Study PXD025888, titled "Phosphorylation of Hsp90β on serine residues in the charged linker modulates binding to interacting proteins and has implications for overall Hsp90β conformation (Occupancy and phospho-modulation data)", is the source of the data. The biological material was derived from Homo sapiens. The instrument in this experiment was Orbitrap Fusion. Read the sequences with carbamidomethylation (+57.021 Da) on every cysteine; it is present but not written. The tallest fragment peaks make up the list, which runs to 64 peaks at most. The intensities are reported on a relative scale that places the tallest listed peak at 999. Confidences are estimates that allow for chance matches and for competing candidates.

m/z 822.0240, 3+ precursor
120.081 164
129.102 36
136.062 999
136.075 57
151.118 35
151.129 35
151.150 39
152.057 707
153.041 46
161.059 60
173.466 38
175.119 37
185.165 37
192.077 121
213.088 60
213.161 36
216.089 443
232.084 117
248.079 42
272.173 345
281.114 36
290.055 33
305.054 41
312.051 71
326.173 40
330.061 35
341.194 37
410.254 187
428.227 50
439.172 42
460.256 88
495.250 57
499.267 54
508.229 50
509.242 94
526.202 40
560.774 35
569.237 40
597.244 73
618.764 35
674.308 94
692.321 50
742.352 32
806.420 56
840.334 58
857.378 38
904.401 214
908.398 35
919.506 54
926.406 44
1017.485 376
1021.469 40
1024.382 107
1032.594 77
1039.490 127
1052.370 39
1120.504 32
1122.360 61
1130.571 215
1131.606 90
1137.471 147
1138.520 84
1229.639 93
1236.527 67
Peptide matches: {"GRLT[Phospho]PSPDIIVLS[Phospho]DNEASS[Phospho]PR": "90%"}
Precursor error: +0.7 ppm; Backbone bonds with an ion: 13 of 20; Observed mass: 2463.050 Da
Assigned peaks: 175.119 y(1), 185.165 int IV-CO, 213.088 int PD, 213.161 int IV, 272.173 y(2), 326.173 int PDI, 341.194 y(3)-H3PO4, 410.254 b(4)-H3PO4, 428.227 y(4)-H3PO4, 439.172 y(3), 460.256 b(9)-H3PO4++, 499.267 y(5)-H3PO4, 508.229 b(4), 509.242 b(9)++, 526.202 y(4), 569.237 y(10)-H3PO4++, 597.244 y(5), 618.764 y(11)-H3PO4++, 674.308 b(6)-H2O, 692.321 b(6), 742.352 y(7)-H3PO4, 806.420 b(8)-H3PO4, 840.334 y(7), 857.378 y(8)-H3PO4, 904.401 b(8), 919.506 b(9)-H3PO4, 1017.485 b(9), 1024.382 y(9)-H3PO4, 1032.594 b(10)-H3PO4, 1122.360 y(9), 1130.571 b(10), 1137.471 y(10)-H3PO4, 1229.639 b(11), 1236.527 y(11)-H3PO4